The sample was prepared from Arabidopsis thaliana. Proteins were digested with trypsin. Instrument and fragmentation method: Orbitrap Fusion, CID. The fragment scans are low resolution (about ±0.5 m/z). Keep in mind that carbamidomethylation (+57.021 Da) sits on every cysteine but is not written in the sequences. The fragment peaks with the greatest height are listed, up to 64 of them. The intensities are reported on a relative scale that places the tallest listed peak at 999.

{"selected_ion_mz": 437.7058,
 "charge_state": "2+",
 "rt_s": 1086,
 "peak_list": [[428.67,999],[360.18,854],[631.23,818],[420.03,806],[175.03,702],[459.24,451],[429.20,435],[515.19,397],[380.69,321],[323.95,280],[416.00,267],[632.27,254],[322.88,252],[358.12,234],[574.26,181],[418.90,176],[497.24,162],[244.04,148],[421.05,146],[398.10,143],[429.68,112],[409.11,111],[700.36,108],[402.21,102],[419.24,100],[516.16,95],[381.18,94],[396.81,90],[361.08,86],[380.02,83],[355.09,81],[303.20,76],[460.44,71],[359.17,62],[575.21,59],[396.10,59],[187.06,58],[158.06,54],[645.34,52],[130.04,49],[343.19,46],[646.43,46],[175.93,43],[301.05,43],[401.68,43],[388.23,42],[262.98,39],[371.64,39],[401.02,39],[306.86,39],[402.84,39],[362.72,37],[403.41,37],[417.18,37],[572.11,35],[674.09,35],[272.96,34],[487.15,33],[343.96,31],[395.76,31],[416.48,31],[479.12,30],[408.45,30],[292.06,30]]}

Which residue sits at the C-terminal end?
R (arginine).

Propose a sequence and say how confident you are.
GGEGDVGQR (99%)

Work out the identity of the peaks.
175.03 y1 | 303.20 y2 | 360.18 y3 | 459.24 y4 | 574.26 y5 | 631.23 y6 | 380.69 y7^2+ | 409.11 y8^2+ | 244.04 b3 | 301.05 b4 | 416.00 b5 | 515.19 b6 | 572.11 b7 | 700.36 b8 | 158.06 y1-NH3 | 343.19 y3-NH3 | 398.10 b5-H2O | 497.24 b6-H2O | 487.15 a6 | 428.67 precursor-H2O^2+ | 361.08 y3 M+1 | 460.44 y4 M+1 | 516.16 b6 M+1 | 575.21 y5 M+1 | 632.27 y6 M+1

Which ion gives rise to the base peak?
The peak at m/z 428.67 belongs to precursor-H2O^2+, i.e. the whole peptide after loss of water.

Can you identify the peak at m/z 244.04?
The peak at m/z 244.04 belongs to b3, i.e. the first 3 residues (GGE), charge 1+.

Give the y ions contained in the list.
y1, y2, y3, y4, y5, y6, y7 and y8.

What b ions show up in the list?
b3, b4, b5, b6, b7 and b8.